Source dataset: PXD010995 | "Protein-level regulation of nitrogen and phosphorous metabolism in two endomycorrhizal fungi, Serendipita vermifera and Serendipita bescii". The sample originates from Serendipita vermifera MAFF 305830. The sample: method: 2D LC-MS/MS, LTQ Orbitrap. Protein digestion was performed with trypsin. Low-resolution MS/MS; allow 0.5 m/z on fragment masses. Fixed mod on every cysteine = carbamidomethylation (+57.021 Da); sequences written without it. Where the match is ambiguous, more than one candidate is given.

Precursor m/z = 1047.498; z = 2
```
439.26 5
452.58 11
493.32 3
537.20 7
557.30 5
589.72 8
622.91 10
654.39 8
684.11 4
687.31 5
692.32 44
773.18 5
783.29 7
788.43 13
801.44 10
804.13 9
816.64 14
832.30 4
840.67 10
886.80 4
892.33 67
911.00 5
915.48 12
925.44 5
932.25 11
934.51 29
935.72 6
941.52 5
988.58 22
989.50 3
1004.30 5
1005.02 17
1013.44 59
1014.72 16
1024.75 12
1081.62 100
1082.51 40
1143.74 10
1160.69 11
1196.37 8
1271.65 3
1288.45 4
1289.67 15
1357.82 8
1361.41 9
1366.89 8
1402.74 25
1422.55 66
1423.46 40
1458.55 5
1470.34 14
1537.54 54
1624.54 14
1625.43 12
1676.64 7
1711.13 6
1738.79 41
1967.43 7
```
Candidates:
  VLVTGSDPEDFGANPQEYR (prob. 99%)
Formula: C91H136N24O33
Calculated mass: 2092.9702 Da
Share of listed intensity explained: 69%
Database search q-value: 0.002
Measured neutral mass: 2092.981 Da
Assigned peaks: 1081.62 [y(9)+] | 892.33 [y(16)++] | 1422.55 [y(12)+] | 1013.44 [b(10)+] | 1537.54 [y(13)+] | 692.32 [y(5)+] | 1738.79 [b(17)-H2O+] | 1082.51 [y(9)+ 13C] | 1423.46 [y(12)+ 13C] | 934.51 [y(8)+] | 1402.74 [b(14)+] | 1624.54 [y(14)+] | 788.43 [y(6)-H2O+] | 1625.43 [y(14)+ 13C] | 1160.69 [b(11)+] | 1196.37 [y(10)+] | 654.39 [b(7)-H2O+] | 589.72 [y(10)-H2O++] | 941.52 [y(17)++] | 557.30 [b(6)+] | 832.30 [y(15)-H2O++] | 1288.45 [b(13)+] | 1271.65 [b(13)-NH3+]